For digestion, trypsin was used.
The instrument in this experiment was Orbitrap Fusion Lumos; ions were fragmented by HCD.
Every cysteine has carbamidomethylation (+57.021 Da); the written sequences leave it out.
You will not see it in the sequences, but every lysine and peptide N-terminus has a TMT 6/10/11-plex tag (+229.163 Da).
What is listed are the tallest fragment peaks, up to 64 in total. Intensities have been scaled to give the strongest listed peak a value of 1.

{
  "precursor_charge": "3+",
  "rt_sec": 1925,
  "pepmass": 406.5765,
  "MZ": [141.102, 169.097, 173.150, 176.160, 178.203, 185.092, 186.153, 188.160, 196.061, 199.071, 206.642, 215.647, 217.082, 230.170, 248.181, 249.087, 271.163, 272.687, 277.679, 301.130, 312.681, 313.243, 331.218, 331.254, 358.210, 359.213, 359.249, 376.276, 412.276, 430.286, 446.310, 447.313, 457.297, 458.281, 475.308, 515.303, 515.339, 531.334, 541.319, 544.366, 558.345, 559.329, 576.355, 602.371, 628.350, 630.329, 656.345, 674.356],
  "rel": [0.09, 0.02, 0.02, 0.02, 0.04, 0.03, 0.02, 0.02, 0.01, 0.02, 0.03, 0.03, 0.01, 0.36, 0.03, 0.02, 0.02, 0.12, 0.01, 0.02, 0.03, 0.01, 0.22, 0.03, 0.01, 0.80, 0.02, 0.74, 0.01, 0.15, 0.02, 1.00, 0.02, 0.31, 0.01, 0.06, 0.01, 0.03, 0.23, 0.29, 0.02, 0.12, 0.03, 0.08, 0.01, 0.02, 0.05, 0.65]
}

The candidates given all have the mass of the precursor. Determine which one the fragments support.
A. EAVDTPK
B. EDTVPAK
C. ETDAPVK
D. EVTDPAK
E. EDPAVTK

D, namely EVTDPAK.

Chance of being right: 99%
Ions assigned:
447.31,y(2)
359.21,b(1)
376.28,y(1)
674.36,b(4)
230.17,cleaved tag
458.28,b(2)
544.37,y(3)
541.32,b(3)-H2O
331.22,a(1)
430.29,a(2)
559.33,b(3)
272.69,y(3)^2
141.10,internal PA-CO
656.35,b(4)-H2O
215.65,y(2)-NH3^2
531.33,a(3)
359.25,y(1)-NH3
169.10,internal PA
199.07,internal TD-H2O
217.08,internal TD